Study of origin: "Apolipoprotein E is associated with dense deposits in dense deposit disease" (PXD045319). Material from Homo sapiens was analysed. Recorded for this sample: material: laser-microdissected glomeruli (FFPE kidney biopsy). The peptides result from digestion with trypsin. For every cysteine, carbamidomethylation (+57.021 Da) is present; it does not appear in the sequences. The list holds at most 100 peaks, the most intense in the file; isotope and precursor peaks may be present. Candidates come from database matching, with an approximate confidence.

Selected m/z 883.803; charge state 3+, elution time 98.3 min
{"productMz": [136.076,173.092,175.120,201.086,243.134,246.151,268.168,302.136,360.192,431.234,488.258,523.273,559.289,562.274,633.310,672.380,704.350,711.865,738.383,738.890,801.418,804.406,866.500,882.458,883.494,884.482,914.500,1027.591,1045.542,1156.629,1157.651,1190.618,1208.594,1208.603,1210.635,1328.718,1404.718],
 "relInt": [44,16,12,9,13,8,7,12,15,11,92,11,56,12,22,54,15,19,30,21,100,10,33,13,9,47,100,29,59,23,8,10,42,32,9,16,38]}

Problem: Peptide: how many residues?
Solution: 25 amino acid residues.

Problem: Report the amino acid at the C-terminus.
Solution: Arginine (R)

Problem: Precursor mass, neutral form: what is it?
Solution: 2648.387 Da; that is (m/z − 1.00728) times 3.

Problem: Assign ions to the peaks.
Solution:
- 175.120: y1
- 246.151: y2
- 488.258: y5
- 559.289: y6
- 672.380: y7
- 801.418: y8
- 914.500: y9
- 1027.591: y10
- 1156.629: y11
- 1328.718: y13
- 268.168: b3
- 431.234: b4
- 562.274: b5
- 633.310: b6
- 704.350: b7
- 1045.542: b10
- 1208.603: b11
- 1210.635: y12-NH3
- 1404.718: b13-H2O
- 173.092: TA internal
- 201.086: AE internal
- 243.134: LE internal
- 302.136: TAE internal
- 360.192: PVY internal
- 136.076: imm(Y)

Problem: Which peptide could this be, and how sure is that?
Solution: APVYMAAVLEYLTAEILELAGNAAR (prob. 0.99)

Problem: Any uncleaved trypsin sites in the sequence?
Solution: No.

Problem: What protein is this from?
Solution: Histone H2A type 2-A (H2AC18, Q6FI13), residues 48 to 72 (shared; other genes: 2).

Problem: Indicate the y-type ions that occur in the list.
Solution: y1, y2, y5, y6, y7, y8, y9, y10, y11 and y13.